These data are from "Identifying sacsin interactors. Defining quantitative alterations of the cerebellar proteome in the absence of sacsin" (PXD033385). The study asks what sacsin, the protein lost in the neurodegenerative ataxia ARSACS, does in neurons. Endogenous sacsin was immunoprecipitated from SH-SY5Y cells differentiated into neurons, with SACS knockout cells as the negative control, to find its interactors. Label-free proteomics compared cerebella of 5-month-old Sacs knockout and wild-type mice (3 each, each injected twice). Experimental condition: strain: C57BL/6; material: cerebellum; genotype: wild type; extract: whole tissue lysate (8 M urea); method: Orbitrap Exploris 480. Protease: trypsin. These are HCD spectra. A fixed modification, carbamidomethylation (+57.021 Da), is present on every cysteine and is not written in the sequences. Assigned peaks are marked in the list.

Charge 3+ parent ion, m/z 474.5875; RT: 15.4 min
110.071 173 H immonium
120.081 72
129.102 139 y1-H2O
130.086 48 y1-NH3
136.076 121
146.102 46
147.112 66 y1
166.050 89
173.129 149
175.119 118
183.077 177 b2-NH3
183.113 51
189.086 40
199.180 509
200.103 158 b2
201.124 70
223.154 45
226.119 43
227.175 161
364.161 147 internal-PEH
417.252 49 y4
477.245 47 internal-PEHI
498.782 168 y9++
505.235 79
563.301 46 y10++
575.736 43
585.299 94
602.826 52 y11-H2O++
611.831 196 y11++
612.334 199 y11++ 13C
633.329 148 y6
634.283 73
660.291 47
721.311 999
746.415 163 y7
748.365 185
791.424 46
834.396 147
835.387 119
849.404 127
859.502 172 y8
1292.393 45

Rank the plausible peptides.
AQPEHIISEGRGK
Conf.: 99%
Competing matches: n/a

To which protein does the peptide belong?
3-mercaptopyruvate sulfurtransferase (Mpst, Q99J99, Mus musculus), residues 283 to 295.